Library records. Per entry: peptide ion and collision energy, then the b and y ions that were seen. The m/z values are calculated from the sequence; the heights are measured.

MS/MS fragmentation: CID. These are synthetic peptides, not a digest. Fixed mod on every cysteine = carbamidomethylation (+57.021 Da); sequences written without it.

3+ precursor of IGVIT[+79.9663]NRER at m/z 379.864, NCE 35
512.750  100 = y8(2+)
434.705  39 = y6(2+)
484.240  36 = y7(2+)
171.113  12 = b2
287.656  10 = y4(2+)
270.181  4 = b3
574.306  2 = y4
175.119  1 = y1

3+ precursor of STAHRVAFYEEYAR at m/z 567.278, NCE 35
756.373  100 = y12(2+)
538.262  66 = y4
720.855  56 = y11(2+)
435.733  36 = b8(2+)
667.305  35 = y5
517.264  25 = b9(2+)
646.307  24 = b11(2+)
362.198  23 = b7(2+)
830.368  23 = y6
652.353  20 = b6
409.219  17 = y3
977.436  15 = y7
553.284  14 = b5
723.390  12 = b7
870.458  12 = b8
326.680  11 = b6(2+)
806.897  10 = y13(2+)
581.786  9 = b10(2+)
489.222  7 = y7(2+)
277.146  5 = b5(2+)
415.688  5 = y6(2+)
524.740  5 = y8(2+)
763.357  5 = b13(2+)
397.183  4 = b4
727.839  4 = b12(2+)
1048.473  4 = y8
246.156  3 = y2
189.087  2 = b2
199.095  2 = b4(2+)
1033.521  2 = b9

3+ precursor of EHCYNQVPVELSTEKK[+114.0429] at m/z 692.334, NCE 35
572.814  100 = y9(2+)
931.373  33 = b7
1144.621  30 = y9
706.373  26 = y5
619.341  25 = y4
819.457  13 = y6
832.304  12 = b6
466.190  11 = b7(2+)
564.251  10 = b9(2+)
628.772  10 = b10(2+)
518.293  9 = y3
416.656  7 = b6(2+)
904.946  7 = y14(2+)
948.500  7 = y7
622.348  5 = y10(2+)
261.156  4 = y1
389.251  4 = y2
728.830  4 = b12(2+)
907.923  4 = b15(2+)
1047.568  3 = y8
1127.494  3 = b9
410.232  2 = y6(2+)
474.753  2 = y7(2+)
514.716  2 = b8(2+)
704.246  2 = b5
743.399  2 = y12(2+)
779.354  2 = b13(2+)
824.931  2 = y13(2+)
843.875  2 = b14(2+)
267.109  1 = b2
352.626  1 = b5(2+)
685.314  1 = b11(2+)
686.378  1 = y11(2+)
1256.536  1 = b10

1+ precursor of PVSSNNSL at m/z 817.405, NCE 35
621.284  100 = y6
686.310  63 = b7
599.278  62 = b6
485.235  29 = b5
534.252  24 = y5
447.220  12 = y4
284.160  10 = b3
720.352  9 = y7
371.193  8 = b4
333.177  6 = y3